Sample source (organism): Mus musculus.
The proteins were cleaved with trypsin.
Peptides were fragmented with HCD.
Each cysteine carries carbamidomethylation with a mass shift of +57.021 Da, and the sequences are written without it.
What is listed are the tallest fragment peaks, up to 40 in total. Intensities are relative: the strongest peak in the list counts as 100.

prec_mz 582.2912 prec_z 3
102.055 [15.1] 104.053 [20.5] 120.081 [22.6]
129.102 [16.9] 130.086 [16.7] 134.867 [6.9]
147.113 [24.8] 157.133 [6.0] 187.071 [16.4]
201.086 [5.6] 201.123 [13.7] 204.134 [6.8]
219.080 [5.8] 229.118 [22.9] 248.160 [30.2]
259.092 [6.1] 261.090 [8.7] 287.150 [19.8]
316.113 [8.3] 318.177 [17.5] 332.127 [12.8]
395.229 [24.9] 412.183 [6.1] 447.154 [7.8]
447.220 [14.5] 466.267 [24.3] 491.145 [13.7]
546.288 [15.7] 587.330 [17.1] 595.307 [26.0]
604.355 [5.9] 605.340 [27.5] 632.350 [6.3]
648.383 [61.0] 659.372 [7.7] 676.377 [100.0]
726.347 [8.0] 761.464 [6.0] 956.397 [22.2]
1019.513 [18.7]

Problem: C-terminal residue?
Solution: K, that is, lysine.

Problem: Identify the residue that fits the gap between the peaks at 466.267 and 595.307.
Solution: The gap comes to 129.040. The residue that fits is glutamate (E), residue mass 129.043.

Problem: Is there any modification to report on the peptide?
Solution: No, none to report.

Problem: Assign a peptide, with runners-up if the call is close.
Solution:
#1 FRISTAIDDMEAFTK - 0.99

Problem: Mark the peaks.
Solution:
  676.377 b6
  648.383 a6
  248.160 y2
  605.340 b5
  595.307 y5
  395.229 y3
  147.113 y1
  466.267 y4
  229.118 internal ID
  120.081 immonium F
  956.397 y8
  104.053 immonium M
  287.150 b2-NH3
  1019.513 b9
  587.330 b5-H2O
  129.102 y1-H2O
  130.086 y1-NH3
  102.055 immonium E
  201.123 internal IS
  491.145 internal DDME
  332.127 internal MEA
  261.090 internal ME
  726.347 y6
  447.154 internal DMEA
  412.183 y7-H2O++
  201.086 internal EA

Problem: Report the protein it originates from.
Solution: Deoxynucleoside triphosphate triphosphohydrolase SAMHD1 (Samhd1, Q60710), residues 450 to 464.